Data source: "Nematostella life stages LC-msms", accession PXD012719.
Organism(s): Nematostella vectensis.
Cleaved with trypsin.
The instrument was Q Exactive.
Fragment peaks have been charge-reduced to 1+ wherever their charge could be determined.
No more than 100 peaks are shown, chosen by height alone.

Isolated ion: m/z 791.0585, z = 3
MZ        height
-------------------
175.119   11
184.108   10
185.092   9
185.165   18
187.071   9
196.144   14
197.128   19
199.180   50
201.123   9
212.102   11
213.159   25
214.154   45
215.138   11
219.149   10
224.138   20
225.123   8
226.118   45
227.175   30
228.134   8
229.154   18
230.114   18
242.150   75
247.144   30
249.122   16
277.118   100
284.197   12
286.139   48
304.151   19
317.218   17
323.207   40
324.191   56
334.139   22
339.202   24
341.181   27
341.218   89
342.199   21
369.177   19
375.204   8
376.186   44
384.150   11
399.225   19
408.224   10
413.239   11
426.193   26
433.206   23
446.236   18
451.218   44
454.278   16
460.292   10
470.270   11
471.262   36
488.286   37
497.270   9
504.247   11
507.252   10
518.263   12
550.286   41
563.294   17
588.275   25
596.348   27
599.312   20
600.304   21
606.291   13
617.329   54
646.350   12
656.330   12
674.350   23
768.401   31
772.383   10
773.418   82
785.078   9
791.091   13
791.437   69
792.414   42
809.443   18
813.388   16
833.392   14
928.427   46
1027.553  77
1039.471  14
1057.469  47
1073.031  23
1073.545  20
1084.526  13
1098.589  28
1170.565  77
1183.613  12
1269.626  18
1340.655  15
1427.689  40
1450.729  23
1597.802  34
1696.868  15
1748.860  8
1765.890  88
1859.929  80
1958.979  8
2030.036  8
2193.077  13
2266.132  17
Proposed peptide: QTGVGYPQISAVLEC(+57.02)GDAAHGLK - 0.99
Formula: C102H163N29O34S | Theoretical neutral mass: 2370.1638 Da | Bond coverage: 12 of 22 | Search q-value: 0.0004 | Organism: Nematostella vectensis | Neutral mass: 2370.154 Da
Fragment annotation:
  212.102 b2-H2O+
  230.114 b2+
  284.197 internal-AVL
  317.218 y3+
  339.202 internal-PQI
  369.177 b4-NH3+
  376.186 y8-NH3++
  413.239 internal-AVLE
  426.193 b5-NH3+
  454.278 y4+
  497.270 internal-PQISA
  588.275 b6-H2O+
  596.348 y6+
  606.291 b6+
  768.401 y8+
  813.388 b8-H2O+
  928.427 y9+
  1039.471 y10-H2O+
  1057.469 y10+
  1084.526 b11-H2O+
  1170.565 y11+
  1183.613 b12-H2O+
  1269.626 y12+
  1340.655 y13+
  1427.689 y14+
  1748.860 y17-NH3+
  1765.890 y17+